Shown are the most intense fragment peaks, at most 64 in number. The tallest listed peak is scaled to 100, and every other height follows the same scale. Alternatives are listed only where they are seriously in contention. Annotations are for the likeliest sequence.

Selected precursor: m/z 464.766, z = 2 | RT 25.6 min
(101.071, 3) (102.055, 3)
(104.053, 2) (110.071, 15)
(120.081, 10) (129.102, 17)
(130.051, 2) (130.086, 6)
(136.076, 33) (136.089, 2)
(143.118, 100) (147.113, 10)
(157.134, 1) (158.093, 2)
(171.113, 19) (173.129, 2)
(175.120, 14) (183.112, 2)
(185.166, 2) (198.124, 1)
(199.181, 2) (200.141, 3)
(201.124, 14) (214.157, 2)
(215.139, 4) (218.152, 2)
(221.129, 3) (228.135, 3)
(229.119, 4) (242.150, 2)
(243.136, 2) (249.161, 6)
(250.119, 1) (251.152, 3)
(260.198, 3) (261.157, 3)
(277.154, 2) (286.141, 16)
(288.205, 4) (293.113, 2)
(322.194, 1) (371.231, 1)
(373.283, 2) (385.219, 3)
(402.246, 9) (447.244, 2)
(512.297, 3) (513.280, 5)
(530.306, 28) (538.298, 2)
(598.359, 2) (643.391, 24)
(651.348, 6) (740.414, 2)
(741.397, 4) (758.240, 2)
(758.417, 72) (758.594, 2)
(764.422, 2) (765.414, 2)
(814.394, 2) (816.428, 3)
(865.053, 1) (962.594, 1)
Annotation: 175.120 is y1 +R, 288.205 is y2 +L, 402.246 is y3 +N, 530.306 is y4 +Q, 643.391 is y5 +I, 758.417 is y6 +D, 171.113 is b2 +GI, 286.141 is b3 +D, 158.093 is y1-NH3, 385.219 is y3-NH3, 512.297 is y4-H2O, 513.280 is y4-NH3, 741.397 is y6-NH3, 143.118 is a2, 200.141 is int(NL-CO), 201.124 is int(ID-CO), 214.157 is int(IQ-CO), 228.135 is int(NL), 229.119 is int(ID), 242.150 is int(IQ), 101.071 is immonium Q
Plausible peptides: {"GIDIQNLR": 0.99}
Formula: C39H69N13O13
Calculated mass: 927.5138 Da
Intensity explained: 66%
Bond coverage: 6 of 7
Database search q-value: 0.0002
Residues whose order the peaks leave open: G1-I2

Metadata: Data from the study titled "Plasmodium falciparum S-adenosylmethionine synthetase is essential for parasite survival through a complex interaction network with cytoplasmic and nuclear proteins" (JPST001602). Experimental condition: organism: Plasmodium falciparum; strain: NF54; extract: streptavidin pull-down of biotinylated proteins; method: nanoLC-MS/MS Orbitrap Exploris 480 DDA positive mode. The enzyme used for digestion was trypsin. The fragmentation method was HCD.